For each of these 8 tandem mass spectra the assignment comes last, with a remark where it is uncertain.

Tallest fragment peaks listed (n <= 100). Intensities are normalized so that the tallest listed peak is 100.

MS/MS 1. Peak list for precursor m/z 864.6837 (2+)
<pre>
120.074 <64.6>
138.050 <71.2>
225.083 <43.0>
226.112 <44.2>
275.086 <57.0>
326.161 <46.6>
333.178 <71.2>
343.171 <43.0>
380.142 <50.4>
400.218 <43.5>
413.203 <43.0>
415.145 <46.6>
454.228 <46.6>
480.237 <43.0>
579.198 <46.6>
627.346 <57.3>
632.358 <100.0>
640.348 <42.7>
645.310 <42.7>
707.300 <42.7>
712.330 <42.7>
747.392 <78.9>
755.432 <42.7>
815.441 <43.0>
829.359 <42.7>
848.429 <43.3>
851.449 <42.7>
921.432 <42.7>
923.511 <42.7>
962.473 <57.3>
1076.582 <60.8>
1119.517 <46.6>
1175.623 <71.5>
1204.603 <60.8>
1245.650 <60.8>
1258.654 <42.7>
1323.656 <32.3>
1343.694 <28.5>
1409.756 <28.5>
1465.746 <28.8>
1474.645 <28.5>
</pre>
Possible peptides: unassigned
Measured neutral mass: 1727.353 Da

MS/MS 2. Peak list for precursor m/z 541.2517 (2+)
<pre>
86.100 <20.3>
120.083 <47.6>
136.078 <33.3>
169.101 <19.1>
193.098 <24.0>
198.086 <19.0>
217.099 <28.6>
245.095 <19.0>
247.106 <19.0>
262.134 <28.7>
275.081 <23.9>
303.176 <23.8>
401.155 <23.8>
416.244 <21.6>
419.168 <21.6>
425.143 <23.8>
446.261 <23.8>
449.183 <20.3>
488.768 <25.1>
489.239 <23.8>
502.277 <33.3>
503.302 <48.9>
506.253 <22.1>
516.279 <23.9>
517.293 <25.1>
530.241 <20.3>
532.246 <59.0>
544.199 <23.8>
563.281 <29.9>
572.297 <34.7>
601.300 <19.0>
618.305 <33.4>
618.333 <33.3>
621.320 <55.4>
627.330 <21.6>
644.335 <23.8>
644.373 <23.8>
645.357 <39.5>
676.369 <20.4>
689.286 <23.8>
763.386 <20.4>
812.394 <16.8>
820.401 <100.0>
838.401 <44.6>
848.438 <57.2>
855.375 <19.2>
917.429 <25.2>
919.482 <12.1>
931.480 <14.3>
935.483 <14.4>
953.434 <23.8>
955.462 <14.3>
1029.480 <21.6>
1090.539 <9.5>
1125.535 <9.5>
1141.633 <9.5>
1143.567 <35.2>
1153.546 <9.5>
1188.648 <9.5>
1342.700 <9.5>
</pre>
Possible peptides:
1) QDGYDSLQR: 0.55
Measured neutral mass: 1080.489 Da
Explained peaks: imm. Y = 136.08, y2 = 303.18, y4 = 503.30, p-H2O++ = 532.25, y5-NH3 = 601.30, y6-H2O = 763.39, y7-H2O = 820.40, y7 = 838.40, y8 = 953.43

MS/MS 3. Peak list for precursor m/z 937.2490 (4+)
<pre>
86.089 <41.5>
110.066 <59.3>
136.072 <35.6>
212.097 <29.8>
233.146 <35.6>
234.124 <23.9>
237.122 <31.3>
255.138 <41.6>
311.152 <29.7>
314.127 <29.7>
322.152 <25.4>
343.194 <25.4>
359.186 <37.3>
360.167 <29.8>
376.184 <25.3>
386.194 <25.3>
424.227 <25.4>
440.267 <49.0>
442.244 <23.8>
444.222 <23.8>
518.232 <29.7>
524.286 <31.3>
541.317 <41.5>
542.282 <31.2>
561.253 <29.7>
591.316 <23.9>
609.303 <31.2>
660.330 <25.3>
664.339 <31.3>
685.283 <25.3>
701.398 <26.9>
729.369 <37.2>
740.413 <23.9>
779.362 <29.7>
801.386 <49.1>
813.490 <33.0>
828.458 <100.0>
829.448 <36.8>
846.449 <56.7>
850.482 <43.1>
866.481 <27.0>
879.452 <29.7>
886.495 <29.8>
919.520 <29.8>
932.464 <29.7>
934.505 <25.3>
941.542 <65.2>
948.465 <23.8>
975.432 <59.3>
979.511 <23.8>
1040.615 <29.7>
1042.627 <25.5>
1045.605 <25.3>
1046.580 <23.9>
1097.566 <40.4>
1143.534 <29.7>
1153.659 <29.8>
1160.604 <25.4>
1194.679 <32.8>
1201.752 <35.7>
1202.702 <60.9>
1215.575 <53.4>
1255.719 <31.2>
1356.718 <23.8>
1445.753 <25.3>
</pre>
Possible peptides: unidentified
Measured neutral mass: 3744.967 Da

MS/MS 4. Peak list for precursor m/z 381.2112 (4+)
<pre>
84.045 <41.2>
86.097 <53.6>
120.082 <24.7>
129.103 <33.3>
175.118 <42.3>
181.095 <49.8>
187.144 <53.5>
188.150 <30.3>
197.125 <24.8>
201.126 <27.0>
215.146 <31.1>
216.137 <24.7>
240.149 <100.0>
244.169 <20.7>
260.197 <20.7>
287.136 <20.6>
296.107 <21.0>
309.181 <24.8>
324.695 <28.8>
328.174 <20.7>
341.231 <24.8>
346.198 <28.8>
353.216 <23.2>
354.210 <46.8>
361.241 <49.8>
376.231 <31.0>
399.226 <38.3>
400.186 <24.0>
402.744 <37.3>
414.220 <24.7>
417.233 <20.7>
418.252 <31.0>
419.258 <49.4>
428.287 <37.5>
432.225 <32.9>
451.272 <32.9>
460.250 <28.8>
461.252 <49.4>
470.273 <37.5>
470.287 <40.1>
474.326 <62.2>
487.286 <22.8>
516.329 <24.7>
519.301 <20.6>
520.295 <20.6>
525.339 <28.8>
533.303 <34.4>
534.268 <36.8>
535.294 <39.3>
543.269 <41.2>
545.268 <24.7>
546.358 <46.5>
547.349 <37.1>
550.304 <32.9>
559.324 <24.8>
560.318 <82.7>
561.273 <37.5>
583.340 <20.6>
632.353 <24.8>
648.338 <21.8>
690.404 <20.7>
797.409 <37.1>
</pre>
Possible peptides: none found
Measured neutral mass: 1520.816 Da

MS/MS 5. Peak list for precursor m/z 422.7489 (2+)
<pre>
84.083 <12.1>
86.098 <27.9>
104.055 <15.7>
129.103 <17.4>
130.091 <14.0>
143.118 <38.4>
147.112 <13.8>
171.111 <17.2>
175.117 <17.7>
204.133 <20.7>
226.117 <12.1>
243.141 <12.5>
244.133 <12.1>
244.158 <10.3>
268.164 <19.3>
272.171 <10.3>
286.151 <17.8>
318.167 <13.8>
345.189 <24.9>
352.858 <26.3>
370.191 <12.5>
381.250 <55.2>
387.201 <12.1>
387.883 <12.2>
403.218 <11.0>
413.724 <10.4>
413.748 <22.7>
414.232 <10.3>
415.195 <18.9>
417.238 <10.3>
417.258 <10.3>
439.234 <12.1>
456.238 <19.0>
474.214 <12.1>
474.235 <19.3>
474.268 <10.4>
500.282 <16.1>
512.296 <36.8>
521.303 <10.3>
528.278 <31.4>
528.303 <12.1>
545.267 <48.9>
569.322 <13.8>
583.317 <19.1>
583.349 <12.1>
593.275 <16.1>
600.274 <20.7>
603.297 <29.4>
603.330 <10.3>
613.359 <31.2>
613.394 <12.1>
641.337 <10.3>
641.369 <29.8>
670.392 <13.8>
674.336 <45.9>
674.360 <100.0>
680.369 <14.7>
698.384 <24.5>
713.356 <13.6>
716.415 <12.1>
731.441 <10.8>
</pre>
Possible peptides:
1) ERELLGK: 0.50
Measured neutral mass: 843.483 Da
Explained peaks: imm. L/I = 86.10, y1-H2O = 129.10, y1 = 147.11, y2 = 204.13, b2 = 286.15, a3 = 387.20, p-H2O++ = 413.75, p-NH3++ = 414.23, b3 = 415.20, a4 = 500.28, b4 = 528.28, b5 = 641.37, a6 = 670.39, b6-H2O = 680.37, b6 = 698.38

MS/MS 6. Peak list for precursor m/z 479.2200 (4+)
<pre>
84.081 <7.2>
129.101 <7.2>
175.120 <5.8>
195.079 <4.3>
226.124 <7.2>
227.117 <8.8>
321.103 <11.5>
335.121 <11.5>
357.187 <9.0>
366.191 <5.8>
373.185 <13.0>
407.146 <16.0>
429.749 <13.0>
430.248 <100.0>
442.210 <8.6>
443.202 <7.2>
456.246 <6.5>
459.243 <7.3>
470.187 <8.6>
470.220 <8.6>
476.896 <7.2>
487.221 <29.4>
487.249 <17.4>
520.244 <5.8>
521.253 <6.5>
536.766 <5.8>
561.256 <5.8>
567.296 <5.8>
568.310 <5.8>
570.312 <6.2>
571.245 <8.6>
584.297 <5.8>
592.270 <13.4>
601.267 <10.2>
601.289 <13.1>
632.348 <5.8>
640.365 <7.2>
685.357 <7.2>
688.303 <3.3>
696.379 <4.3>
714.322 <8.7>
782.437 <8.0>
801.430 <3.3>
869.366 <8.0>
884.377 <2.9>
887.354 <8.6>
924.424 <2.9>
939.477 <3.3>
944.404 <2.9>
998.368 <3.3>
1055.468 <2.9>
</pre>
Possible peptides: no reliable match
Measured neutral mass: 1912.851 Da

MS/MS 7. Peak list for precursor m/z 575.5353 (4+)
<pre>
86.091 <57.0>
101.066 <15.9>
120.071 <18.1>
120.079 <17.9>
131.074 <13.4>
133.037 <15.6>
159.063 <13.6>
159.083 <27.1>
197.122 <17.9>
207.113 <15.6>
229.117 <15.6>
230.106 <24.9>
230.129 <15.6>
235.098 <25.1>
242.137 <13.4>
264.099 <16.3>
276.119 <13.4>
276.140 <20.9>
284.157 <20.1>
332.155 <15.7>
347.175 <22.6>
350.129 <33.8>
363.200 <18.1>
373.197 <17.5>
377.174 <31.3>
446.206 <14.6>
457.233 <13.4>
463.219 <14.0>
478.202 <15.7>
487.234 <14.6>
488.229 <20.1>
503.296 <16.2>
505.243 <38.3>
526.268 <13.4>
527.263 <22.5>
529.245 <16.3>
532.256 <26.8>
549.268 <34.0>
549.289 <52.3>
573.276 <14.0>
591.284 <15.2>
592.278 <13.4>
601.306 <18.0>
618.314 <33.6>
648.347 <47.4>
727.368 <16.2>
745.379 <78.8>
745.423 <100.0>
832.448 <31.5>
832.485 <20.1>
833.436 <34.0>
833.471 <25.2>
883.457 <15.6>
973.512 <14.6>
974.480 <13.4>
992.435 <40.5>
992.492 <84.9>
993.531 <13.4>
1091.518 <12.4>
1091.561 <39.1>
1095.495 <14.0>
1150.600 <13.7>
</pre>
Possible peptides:
1) SAAFQIQSFDIVC[+57.0215]SPVWTSR: 0.90
Elemental formula: C103H155N27O31S
Measured neutral mass: 2298.112 Da
Explained peaks: imm. F = 120.08, internal SPV = 284.16, internal SFD = 350.13, y3 = 363.20, y6++ = 373.20, b4 = 377.17, internal QIQS = 457.23, b5-H2O = 487.23, y8-NH3++ = 488.23, b5 = 505.24, y4-NH3 = 532.26, y4 = 549.27, b6-NH3 = 601.31, b6 = 618.31, y5 = 648.35, y6-H2O = 727.37, y6 = 745.38, y7 = 832.45, y8 = 992.44, y9 = 1091.52, b10 = 1095.50

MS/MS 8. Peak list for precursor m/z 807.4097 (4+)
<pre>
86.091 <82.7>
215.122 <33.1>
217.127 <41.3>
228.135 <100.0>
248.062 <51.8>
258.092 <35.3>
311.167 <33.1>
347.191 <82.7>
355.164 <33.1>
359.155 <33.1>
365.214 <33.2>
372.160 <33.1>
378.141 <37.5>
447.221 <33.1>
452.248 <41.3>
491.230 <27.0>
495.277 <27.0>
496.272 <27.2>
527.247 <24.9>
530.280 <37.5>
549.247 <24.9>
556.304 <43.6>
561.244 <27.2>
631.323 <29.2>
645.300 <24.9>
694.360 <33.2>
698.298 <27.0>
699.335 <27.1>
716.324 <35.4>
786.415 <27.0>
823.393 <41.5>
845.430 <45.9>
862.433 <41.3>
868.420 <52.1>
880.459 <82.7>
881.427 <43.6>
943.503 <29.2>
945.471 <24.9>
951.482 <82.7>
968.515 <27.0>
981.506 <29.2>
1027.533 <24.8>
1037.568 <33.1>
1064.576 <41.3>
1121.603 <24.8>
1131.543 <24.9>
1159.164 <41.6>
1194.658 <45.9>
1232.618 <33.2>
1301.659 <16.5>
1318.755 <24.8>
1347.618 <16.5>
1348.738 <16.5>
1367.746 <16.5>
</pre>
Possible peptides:
1) LNLQSVTEQSSLDDFLATAELAGTEFVAEK: 0.60
Measured neutral mass: 3225.610 Da
Explained peaks: y4-NH3++ = 215.12, b2 = 228.14, y3 = 347.19, internal TEQ = 359.16, b4-NH3 = 452.25, b5 = 556.30, y8-H2O = 862.43, y9 = 951.48, y10 = 1064.58

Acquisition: Sampled organism(s): Homo sapiens. The peptides result from digestion with trypsin. MS used: TripleTOF 5600.